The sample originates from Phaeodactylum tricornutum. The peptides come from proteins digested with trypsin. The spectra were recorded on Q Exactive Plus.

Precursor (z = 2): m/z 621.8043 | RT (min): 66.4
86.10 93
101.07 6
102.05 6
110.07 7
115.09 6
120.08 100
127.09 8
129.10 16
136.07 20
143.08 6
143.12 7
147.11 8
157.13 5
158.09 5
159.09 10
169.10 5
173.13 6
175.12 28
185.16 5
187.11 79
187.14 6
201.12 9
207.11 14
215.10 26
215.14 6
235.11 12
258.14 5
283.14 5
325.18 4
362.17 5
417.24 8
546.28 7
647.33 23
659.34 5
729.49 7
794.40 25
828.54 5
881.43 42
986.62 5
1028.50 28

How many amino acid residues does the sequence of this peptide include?
Residues: 10.

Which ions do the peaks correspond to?
m/z 175.12: y1
m/z 417.24: y3
m/z 546.28: y4
m/z 647.33: y5
m/z 794.40: y6
m/z 881.43: y7
m/z 1028.50: y8
m/z 215.10: b2
m/z 362.17: b3
m/z 158.09: y1-NH3
m/z 187.11: a2
m/z 207.11: int(FS-CO)
m/z 235.11: int(FS)
m/z 86.10: immonium L/I
m/z 102.05: immonium E
m/z 120.08: immonium F

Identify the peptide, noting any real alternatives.
  DVFSFTELER - very strong

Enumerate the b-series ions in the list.
b2 and b3.